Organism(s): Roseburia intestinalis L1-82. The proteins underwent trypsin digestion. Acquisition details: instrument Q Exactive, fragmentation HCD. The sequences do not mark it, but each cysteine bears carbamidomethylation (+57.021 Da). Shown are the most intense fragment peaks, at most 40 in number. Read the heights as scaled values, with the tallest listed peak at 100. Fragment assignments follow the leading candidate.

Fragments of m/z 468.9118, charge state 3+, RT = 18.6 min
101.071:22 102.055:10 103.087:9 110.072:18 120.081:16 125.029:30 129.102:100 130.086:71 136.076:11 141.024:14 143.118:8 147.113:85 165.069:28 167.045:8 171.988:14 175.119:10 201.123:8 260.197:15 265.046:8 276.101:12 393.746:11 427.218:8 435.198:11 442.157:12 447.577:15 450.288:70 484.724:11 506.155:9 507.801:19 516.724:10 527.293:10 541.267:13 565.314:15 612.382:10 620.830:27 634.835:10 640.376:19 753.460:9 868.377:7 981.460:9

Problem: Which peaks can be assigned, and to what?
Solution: 129.102 [y1-H2O] | 147.113 [y1] | 130.086 [y1-NH3] | 450.288 [y7++] | 620.830 [y10-NH3++] | 101.071 [Imm-Q] | 507.801 [y8++] | 565.314 [y9++] | 260.197 [y2] | 447.577 [precursor-CH4SO+++] | 276.101 [b2] | 442.157 [b4-CH4SO] | 393.746 [y6++] | 527.293 [int. IREQ] | 516.724 [b8++] | 102.055 [Imm-E] | 506.155 [b4]

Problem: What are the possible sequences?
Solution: M[Oxidation]QDDIREQLIK 0.99

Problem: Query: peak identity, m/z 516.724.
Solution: Peak at m/z 516.724, assigned b8++: the first 8 residues (MQDDIREQ), charge 2+.